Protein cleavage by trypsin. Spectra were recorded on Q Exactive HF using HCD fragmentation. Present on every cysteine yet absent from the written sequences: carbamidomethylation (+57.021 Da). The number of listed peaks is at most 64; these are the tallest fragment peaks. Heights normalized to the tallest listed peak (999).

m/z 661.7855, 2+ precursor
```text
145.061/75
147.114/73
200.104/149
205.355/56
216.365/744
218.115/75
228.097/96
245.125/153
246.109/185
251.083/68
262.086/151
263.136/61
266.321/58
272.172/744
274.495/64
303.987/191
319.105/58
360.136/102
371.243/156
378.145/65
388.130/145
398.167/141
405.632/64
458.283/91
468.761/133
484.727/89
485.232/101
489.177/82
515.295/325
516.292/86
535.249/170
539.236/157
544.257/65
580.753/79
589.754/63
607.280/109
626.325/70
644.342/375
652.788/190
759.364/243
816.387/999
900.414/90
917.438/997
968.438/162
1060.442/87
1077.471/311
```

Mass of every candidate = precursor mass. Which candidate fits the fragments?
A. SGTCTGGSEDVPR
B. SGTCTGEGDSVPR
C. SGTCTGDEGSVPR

The answer is C. Matches among the b and y ions: 10 for A, 10 for B and 12 for C.

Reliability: very strong
Fragment matches: 272.17 y2+, 371.24 y3+, 515.30 y5+, 644.34 y6+, 759.36 y7+, 816.39 y8+, 917.44 y9+, 1077.47 y10+, 539.24 y10++, 589.75 y11++, 145.06 b2+, 246.11 b3+, 626.33 y6-H2O+, 900.41 y9-NH3+, 1060.44 y10-NH3+, 580.75 y11-H2O++, 228.10 b3-H2O+, 388.13 b4-H2O+, 489.18 b5-H2O+, 218.12 a3+, 652.79 precursor-H2O++, 262.09 int(TC), 319.11 int(GTC)